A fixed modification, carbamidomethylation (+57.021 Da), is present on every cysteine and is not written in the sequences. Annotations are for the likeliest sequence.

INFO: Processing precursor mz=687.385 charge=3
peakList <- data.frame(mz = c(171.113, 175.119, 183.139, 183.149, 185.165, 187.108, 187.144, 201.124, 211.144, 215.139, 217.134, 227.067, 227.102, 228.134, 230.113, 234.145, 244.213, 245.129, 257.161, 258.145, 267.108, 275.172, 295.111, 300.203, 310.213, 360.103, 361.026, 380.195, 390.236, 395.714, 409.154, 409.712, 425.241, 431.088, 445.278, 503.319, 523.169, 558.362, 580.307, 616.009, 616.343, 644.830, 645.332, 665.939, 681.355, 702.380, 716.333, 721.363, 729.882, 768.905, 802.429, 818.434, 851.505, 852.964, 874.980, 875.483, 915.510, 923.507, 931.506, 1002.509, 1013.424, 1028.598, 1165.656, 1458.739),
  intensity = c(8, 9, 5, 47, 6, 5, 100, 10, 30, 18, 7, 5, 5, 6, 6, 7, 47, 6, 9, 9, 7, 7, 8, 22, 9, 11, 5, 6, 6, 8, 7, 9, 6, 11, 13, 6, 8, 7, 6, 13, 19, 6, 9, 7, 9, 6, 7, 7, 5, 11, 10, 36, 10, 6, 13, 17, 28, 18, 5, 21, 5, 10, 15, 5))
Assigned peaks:
275.172 → y2
445.278 → y4
558.362 → y5
802.429 → y7
915.510 → y8
1028.598 → y9
1165.656 → y10
768.905 → y13^2+
818.434 → y14^2+
874.980 → y15^2+
923.507 → y16^2+
616.009 → y16^3+
215.139 → b2
257.161 → y2-H2O
258.145 → y2-NH3
702.380 → y12-H2O^2+
187.144 → a2
310.213 → internal-PLV
425.241 → internal-PLVD
681.355 → internal-PLVDQQ
616.343 → y16^3+ 13C
875.483 → y15^2+ 13C
Top hit: TLPLVDQQHIIDELGLQK
How sure: confident
Runners-up: nothing close
Theoretical neutral mass: 2059.1314 Da
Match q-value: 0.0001
Source protein: Uncharacterized protein (EHI_182860, C4LV65)
Protein's organism: Entamoeba histolytica
Measured neutral mass: 2059.133 Da

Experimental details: Material from Entamoeba histolytica HM-1:IMSS was analysed. Sample conditions: strain: HM-1:IMSS; material: trophozoites; genotype: empty vector (pEhEx-HA mock); treatment: DSP crosslinking; medium: BIS medium; extract: anti-HA co-immunoprecipitation eluate. Protein cleavage by trypsin. Measurements were performed with Orbitrap Fusion Lumos as the instrument.